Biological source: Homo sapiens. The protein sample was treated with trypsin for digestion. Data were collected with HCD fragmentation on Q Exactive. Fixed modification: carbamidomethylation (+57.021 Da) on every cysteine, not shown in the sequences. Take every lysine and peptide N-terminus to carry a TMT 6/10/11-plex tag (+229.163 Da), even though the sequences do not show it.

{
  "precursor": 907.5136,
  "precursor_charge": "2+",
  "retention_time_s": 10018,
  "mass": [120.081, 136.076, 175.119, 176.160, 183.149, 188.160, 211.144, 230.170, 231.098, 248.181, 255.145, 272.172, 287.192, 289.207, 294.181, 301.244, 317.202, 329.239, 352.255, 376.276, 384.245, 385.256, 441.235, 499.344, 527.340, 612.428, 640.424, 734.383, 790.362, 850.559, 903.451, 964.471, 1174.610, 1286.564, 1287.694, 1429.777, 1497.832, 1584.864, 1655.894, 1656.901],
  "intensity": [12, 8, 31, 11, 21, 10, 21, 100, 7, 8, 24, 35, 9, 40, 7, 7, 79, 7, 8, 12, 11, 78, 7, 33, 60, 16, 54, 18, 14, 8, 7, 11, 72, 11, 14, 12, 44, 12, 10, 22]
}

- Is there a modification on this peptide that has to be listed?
  Negative.

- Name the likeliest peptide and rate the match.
  * SPILPITEFSDIPR [99%]

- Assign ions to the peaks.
    230.17 whole tag
  317.20 b1
  385.26 y3
  1174.61 y10
  527.34 b3
  640.42 b4
  1497.83 y13
  289.21 a1
  272.17 y2
  499.34 a3
  175.12 y1
  255.15 y2-17
  211.14 internal PI
  183.15 internal PI-28
  734.38 y6
  612.43 a4
  1287.69 y11
  120.08 immonium F
  1429.78 b11
  964.47 y8
  850.56 b6
  231.10 internal TE
  441.24 internal PITE